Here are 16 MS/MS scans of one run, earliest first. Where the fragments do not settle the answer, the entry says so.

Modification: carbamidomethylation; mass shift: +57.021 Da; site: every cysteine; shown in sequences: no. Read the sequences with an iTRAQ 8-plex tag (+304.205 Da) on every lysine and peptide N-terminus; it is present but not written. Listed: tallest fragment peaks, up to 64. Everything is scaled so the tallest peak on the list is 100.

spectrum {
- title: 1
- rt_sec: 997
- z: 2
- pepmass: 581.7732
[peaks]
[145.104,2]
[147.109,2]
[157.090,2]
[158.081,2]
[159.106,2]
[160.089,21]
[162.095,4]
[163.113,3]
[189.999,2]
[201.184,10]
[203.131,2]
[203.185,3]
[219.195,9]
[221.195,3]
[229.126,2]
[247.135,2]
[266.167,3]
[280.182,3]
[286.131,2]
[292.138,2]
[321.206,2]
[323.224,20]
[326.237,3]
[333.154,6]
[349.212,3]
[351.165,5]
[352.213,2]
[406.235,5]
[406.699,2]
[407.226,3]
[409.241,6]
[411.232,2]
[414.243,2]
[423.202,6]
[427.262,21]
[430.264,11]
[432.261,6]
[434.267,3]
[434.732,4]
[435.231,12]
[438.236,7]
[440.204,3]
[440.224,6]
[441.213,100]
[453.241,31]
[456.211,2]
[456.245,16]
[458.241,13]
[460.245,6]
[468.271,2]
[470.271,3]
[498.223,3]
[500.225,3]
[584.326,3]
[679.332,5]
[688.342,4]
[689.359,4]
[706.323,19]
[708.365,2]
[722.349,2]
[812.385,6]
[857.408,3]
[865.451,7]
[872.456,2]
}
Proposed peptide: no peptide assigned

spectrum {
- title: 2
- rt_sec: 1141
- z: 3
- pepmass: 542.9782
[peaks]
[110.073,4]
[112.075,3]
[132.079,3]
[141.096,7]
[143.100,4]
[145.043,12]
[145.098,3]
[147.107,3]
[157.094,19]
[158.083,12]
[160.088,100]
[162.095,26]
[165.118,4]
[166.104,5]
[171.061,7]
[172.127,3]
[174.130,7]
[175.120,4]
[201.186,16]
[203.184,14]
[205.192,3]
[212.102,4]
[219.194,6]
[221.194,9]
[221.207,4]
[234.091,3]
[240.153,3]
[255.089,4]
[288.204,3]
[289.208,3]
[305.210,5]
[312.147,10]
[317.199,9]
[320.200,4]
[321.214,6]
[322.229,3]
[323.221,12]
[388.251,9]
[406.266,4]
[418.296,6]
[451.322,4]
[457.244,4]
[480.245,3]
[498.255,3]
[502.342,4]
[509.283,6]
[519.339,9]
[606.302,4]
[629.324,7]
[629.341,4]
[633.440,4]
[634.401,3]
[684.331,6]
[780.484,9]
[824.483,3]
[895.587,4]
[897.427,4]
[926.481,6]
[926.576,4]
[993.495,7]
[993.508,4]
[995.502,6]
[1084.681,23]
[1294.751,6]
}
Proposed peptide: no peptide assigned

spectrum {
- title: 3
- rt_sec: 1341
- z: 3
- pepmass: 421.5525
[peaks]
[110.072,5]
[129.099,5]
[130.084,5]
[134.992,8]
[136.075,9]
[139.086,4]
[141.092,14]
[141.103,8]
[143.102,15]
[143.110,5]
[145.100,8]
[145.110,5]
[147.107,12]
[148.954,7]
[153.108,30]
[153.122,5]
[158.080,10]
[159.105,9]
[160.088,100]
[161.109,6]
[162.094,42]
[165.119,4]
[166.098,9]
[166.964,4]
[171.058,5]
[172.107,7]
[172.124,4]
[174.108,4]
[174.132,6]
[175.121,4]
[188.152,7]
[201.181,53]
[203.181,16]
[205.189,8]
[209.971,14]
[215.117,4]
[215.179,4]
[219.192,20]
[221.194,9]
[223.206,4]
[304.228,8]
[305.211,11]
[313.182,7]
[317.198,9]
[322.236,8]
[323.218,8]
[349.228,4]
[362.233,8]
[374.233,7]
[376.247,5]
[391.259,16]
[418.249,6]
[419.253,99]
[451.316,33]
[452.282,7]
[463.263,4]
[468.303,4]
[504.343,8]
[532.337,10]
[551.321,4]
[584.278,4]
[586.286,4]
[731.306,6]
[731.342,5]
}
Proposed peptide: no confident match

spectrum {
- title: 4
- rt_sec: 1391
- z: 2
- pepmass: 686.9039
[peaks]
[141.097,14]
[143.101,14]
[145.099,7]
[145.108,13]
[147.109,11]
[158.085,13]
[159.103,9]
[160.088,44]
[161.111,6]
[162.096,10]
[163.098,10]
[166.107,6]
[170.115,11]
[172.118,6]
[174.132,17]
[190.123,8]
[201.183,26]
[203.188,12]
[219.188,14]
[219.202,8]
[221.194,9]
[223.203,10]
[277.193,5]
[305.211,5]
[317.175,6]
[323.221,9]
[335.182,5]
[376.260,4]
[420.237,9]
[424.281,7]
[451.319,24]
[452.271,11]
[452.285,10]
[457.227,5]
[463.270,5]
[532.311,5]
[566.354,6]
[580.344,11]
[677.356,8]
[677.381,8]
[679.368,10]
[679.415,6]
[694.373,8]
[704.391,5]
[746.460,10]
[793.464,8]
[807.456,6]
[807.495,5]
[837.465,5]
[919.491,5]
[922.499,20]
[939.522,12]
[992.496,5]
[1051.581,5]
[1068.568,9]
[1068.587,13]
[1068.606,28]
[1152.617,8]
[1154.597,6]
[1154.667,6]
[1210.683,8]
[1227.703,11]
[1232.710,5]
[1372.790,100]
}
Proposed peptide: not identified

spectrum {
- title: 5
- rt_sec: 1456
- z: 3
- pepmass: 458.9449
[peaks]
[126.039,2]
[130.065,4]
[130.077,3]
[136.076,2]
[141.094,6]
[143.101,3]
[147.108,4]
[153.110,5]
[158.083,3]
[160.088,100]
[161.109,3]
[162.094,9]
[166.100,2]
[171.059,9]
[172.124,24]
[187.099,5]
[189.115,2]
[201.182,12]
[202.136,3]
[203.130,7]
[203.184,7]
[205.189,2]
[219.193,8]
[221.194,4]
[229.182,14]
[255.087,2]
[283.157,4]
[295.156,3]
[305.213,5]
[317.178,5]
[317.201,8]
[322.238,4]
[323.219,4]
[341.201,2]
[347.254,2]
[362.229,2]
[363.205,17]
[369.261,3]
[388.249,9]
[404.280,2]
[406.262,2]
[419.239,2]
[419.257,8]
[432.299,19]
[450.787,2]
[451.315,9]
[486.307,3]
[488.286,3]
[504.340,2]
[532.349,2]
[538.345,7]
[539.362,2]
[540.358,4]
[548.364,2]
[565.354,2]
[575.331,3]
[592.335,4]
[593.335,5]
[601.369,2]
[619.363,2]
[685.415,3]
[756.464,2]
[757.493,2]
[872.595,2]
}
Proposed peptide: NLSAFSK (80%) / something unlisted (20%)
Assigned peaks: tag ion (305.21) | b1 (419.26) | y1 (451.32) | a2 (504.34) | b2 (532.35) | y2 (538.35) | b3-H2O (601.37) | b3 (619.36) | y3 (685.42) | y4 (756.46)

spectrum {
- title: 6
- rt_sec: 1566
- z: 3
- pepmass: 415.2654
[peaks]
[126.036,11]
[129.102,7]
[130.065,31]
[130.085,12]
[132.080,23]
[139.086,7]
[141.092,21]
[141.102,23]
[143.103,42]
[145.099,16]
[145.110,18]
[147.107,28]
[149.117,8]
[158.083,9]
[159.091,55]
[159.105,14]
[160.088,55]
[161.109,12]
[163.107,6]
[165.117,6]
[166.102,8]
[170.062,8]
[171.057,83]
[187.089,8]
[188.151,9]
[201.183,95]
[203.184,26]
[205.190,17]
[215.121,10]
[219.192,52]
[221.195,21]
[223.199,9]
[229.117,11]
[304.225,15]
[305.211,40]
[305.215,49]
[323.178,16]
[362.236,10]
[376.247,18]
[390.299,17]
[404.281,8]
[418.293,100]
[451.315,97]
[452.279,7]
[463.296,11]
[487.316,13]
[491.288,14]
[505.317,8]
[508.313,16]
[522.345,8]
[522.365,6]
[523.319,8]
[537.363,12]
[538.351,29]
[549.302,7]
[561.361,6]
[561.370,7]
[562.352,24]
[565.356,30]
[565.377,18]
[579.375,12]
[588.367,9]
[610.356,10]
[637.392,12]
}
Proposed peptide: not identified

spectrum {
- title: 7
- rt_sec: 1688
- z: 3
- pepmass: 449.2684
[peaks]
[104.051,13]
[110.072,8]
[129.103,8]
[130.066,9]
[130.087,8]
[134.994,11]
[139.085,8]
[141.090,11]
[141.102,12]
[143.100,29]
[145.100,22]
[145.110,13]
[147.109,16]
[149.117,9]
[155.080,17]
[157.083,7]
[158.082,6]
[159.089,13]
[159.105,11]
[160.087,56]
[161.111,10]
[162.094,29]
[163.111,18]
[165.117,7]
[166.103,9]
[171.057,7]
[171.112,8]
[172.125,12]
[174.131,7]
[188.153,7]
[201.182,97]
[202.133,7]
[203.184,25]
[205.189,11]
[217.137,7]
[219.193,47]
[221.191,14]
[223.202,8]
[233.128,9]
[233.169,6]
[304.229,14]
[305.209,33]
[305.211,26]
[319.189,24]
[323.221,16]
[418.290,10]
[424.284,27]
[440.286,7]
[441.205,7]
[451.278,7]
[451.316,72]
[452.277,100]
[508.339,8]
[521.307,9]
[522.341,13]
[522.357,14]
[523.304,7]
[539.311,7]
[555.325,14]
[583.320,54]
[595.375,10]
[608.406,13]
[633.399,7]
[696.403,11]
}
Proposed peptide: no peptide assigned

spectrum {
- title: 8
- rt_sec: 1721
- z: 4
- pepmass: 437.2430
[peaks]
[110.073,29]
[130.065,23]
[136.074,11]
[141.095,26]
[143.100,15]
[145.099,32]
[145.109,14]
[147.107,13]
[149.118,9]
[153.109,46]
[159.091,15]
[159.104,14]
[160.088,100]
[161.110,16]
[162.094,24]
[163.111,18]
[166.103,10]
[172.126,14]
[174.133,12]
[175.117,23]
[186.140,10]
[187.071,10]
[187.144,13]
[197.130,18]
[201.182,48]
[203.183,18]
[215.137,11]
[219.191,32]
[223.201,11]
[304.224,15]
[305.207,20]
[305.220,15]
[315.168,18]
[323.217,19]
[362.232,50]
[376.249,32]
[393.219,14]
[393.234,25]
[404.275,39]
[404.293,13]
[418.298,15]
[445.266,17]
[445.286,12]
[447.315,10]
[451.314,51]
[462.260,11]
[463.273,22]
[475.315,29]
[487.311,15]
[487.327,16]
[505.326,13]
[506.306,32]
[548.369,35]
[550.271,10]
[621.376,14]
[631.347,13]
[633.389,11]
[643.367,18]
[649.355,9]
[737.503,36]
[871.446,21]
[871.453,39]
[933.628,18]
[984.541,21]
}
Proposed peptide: VTAGELGGNHLAFR (95%)
Assigned peaks: imm H (110.07) | y1 (175.12) | y3 (393.22) | b1 (404.28) | b2-H2O (487.31) | b2 (505.33) | y4 (506.31) | a3 (548.37) | b4 (633.39) | y5 (643.37) | y8 (871.45) | y9 (984.54)

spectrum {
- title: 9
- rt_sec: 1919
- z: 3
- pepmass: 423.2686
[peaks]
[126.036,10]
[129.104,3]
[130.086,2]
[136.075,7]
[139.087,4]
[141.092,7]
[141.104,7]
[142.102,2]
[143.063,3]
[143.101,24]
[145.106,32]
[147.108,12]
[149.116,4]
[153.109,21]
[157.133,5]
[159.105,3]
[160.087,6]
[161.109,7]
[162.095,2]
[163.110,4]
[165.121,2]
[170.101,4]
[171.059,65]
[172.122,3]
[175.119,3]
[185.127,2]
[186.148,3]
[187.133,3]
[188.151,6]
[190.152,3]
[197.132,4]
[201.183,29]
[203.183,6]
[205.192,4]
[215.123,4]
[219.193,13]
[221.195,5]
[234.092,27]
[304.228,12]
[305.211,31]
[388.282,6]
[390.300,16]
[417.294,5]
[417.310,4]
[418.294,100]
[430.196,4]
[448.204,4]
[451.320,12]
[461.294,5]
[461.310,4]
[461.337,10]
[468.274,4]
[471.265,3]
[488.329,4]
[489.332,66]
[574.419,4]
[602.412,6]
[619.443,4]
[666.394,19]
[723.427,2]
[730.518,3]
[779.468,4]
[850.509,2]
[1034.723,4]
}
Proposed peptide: unidentified

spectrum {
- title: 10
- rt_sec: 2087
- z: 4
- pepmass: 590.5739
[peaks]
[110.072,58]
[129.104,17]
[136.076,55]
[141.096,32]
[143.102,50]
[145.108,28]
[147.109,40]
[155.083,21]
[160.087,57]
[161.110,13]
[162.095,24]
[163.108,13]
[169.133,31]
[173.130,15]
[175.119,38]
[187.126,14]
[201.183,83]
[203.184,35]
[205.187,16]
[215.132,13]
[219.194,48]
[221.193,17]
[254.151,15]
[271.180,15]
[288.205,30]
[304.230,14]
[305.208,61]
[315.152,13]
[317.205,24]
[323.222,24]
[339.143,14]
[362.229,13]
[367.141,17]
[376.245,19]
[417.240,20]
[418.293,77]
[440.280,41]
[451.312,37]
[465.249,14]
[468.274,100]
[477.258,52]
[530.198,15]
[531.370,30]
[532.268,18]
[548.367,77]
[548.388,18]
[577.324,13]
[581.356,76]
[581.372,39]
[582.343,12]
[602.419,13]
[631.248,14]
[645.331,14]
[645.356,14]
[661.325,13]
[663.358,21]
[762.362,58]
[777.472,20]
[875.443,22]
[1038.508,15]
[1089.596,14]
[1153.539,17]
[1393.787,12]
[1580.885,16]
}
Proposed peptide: no peptide assigned

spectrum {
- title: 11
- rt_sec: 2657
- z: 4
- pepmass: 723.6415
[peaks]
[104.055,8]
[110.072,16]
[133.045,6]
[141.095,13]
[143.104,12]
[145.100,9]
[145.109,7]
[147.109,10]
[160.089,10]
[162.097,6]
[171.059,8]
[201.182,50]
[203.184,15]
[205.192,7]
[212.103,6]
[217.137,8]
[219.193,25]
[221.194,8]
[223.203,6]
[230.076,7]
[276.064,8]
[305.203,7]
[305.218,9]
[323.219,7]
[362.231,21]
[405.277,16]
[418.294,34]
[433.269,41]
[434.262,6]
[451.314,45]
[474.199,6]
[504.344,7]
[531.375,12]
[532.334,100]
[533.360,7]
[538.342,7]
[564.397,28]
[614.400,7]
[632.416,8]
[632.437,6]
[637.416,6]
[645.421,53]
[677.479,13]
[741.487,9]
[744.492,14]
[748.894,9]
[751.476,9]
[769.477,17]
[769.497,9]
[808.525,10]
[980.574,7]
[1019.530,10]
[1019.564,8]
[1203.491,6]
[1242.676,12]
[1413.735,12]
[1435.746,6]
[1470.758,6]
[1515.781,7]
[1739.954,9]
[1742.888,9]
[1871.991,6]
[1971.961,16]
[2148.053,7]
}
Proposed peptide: IITHPNFNGNTLDNDIMLIK (90%)
Assigned peaks: imm M (104.06) | imm H (110.07) | b1 (418.29) | y1 (451.31) | int NDIM (474.20) | b2 (531.38) | y2 (564.40) | b3 (632.42) | y3 (677.48) | a4 (741.49) | b11-NH3(2+) (748.89) | b4-H2O (751.48) | b4 (769.48) | y4 (808.53) | b6 (980.57)
Further peaks fit a co-eluting peptide: GAVLVCDMSSNFLSRPVDVSK (4+, m/z 723.14): b2 (433.27) | b3 (532.33) | y2 (538.34) | y3 (637.42) | b4 (645.42) | y13 (1739.95)

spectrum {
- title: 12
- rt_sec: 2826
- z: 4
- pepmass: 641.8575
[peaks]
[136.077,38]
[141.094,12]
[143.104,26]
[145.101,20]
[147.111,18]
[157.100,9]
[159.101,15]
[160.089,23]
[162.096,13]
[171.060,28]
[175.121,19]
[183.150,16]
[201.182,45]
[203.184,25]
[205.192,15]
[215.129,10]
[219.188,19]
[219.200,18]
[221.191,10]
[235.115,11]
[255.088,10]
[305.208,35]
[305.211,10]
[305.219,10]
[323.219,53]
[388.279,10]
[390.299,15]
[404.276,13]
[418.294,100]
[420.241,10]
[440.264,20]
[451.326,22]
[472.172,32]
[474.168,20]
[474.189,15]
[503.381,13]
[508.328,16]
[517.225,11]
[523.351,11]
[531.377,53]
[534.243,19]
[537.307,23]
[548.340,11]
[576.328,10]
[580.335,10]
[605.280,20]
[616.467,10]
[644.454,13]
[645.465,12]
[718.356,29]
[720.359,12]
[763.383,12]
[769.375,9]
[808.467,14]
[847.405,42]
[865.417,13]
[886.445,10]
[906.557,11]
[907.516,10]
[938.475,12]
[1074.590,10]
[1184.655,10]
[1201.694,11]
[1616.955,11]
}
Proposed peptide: none found

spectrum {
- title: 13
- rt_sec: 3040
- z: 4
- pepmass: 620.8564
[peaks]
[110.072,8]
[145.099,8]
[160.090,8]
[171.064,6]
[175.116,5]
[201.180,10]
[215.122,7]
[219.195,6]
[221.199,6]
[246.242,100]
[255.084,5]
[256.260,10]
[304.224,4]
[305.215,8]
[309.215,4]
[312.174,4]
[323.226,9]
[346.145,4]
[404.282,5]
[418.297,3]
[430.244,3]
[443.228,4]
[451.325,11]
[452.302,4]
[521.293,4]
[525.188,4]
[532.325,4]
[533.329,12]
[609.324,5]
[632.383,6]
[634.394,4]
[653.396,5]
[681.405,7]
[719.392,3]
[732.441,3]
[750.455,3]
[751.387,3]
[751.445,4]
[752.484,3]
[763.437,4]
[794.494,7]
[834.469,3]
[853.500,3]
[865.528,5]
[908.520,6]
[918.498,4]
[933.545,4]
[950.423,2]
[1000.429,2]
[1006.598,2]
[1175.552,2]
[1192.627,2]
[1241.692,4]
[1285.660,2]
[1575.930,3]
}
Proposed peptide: unknown

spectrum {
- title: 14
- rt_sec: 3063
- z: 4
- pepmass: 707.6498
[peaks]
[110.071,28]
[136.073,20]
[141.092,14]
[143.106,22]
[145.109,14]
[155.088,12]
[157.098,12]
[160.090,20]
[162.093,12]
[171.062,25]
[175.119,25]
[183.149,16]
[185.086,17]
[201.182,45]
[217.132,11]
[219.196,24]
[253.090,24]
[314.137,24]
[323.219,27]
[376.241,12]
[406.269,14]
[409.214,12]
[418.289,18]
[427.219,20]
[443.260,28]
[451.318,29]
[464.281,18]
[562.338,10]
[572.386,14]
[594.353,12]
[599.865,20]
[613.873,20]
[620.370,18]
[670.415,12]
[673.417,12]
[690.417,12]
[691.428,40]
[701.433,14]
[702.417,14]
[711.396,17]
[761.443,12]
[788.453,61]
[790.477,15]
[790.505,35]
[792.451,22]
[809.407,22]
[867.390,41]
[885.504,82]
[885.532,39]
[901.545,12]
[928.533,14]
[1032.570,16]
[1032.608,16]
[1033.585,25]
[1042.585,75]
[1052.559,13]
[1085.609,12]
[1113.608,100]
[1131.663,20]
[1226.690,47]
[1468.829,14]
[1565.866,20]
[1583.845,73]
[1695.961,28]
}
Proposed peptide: unknown

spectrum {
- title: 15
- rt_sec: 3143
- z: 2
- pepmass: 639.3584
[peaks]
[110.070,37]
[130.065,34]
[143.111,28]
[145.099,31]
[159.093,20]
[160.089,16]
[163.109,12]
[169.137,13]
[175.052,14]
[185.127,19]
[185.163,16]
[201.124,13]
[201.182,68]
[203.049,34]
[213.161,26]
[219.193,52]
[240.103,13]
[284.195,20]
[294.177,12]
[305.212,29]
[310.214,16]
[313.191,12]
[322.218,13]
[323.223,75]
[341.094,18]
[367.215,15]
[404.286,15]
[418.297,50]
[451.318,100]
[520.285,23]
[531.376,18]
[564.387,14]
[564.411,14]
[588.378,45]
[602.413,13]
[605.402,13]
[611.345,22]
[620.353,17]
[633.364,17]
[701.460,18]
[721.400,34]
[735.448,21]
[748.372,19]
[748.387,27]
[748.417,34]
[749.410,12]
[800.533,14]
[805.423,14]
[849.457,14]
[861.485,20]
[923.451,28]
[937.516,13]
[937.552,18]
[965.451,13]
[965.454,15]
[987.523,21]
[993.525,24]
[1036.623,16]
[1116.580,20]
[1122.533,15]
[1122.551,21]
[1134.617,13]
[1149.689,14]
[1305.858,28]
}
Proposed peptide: unidentified

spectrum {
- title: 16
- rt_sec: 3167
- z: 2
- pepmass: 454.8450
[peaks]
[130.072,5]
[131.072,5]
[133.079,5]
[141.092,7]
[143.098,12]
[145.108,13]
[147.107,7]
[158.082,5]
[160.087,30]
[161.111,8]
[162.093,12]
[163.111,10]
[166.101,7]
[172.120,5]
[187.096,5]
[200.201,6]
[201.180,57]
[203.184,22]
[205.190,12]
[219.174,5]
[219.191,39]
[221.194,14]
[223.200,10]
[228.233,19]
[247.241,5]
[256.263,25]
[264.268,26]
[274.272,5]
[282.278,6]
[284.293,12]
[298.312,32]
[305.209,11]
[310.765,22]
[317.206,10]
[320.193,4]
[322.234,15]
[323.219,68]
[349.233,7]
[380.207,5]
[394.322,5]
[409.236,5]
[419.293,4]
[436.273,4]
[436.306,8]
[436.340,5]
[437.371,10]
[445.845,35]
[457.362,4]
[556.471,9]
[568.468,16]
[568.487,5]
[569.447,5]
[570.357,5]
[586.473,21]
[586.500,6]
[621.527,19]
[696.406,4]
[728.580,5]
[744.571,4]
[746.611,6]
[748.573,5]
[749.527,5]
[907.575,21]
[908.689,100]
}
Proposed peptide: unidentified

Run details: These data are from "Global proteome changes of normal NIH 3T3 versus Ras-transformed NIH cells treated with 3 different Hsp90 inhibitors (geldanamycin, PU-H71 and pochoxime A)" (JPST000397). The specimen is from Mus musculus. The sample: material: cultured fibroblast cells; time: 24 h treatment; medium: DMEM with 10% fetal bovine serum; mixed in run: normal NIH-3T3 and Ras-transformed NIH-3T3 cells treated with vehicle (DMSO), geldanamycin, PU-H71 or pochoxime A. The proteins had been digested by trypsin. The peptides were measured on TripleTOF 5600.